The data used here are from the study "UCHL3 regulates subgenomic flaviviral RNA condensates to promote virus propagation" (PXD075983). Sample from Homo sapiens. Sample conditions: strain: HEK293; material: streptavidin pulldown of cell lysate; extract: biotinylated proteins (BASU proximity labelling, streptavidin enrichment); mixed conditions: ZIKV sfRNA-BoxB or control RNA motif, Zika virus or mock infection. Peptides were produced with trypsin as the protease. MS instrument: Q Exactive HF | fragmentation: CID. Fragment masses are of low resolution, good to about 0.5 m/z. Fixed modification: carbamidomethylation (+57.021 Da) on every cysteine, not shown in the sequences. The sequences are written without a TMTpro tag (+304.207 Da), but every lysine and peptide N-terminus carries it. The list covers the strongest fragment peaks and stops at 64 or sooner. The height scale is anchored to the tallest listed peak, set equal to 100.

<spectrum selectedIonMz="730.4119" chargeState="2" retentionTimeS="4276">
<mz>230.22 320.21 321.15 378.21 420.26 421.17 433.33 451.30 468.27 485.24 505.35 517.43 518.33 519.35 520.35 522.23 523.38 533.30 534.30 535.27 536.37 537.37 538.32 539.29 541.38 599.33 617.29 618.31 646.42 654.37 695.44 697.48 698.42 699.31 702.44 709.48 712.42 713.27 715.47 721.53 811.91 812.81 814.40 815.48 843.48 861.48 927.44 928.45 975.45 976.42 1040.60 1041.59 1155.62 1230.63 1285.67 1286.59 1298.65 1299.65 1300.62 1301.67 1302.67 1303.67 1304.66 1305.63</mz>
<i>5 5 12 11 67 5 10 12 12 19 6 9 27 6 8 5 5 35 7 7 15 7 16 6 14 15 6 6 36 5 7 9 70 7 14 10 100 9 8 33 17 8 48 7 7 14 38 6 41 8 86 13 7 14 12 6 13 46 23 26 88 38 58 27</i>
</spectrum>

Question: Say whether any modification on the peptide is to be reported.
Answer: No.

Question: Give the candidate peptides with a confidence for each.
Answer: {"DIISQNPNVR": 0.99}

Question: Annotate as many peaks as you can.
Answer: 485.24 y4 | 599.33 y5 | 814.40 y7 | 927.44 y8 | 1040.60 y9 | 420.26 b1 | 533.30 b2 | 646.42 b3 | 861.48 b5 | 975.45 b6 | 1285.67 b9 | 468.27 y4-NH3 | 715.47 b4-H2O | 843.48 b5-H2O | 505.35 a2 | 618.31 a3 | 721.53 parent-H2O(2+) | 421.17 b1+i | 534.30 b2+i | 815.48 y7+i | 928.45 y8+i | 976.42 b6+i | 1041.59 y9+i | 1286.59 b9+i

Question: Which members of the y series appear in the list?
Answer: y4, y5, y7, y8 and y9.

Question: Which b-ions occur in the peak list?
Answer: b1, b2, b3, b5, b6 and b9.